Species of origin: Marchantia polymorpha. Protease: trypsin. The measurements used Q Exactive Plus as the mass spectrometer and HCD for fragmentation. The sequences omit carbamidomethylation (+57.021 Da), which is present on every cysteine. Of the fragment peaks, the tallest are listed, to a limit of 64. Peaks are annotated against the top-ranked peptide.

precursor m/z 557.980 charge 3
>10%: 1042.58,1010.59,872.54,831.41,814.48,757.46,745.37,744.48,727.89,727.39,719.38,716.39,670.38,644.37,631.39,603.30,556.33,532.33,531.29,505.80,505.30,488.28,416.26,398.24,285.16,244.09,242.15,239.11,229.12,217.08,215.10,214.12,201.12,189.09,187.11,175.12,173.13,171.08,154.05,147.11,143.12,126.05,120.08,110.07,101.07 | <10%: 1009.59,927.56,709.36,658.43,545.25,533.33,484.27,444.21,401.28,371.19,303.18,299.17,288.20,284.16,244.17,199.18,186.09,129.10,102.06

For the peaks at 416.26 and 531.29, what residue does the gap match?
With a residue mass of 115.03, aspartate (D) matches the gap of 115.03.

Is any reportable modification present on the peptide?
No modification to report.

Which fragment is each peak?
Q immonium	101.07
TS-18 internal	171.08
a2	173.13
y1	175.12
TS internal	189.09
b2	201.12
DI internal	229.12
IQ internal	242.15
QD internal	244.09
b3-18	284.16
y2	303.18
b4-18	371.19
y3	416.26
SIQD internal	444.21
b5-18	484.27
y4	531.29
y5	644.37
y13-18^2+	727.39
y13-17^2+	727.89
b7	745.37
y6	757.46
y7	814.48
y8	927.56
y9	1042.58

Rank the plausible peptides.
VTTSIQDIGLLDLQR
Estimated probability: 0.99
Competing matches: n/a